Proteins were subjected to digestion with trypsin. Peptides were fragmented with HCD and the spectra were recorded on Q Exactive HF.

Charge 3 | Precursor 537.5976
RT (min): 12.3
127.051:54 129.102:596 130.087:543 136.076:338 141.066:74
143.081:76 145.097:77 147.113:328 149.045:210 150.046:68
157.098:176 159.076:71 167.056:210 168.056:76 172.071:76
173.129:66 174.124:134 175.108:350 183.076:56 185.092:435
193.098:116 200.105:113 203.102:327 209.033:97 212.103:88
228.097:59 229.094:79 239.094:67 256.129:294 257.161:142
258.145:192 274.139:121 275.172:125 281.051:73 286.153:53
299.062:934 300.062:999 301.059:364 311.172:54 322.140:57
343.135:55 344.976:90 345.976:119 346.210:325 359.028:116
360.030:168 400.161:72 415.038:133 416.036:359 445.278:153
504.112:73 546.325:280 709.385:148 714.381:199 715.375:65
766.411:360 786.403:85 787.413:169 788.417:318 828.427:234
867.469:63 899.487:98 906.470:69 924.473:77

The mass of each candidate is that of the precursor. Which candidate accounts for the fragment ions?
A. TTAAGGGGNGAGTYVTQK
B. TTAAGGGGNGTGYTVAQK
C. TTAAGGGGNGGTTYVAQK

TTAAGGGGNGTGYTVAQK, choice B. Matched b and y ions by option: 6 for A, 11 for B and 9 for C.

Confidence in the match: 99%
Peak identities:
129.102 y1-H2O
130.087 y1-NH3
136.076 Y immonium
147.113 y1
172.071 int GGG
175.108 a2
185.092 b2-H2O
200.105 int AAG
203.102 b2
229.094 int GGN
256.129 b3-H2O
257.161 y2-H2O
258.145 y2-NH3
274.139 b3
275.172 y2
322.140 int TGY
346.210 y3
445.278 y4
546.325 y5
709.385 y6
766.411 y7
867.469 y8
906.470 y9-H2O
924.473 y9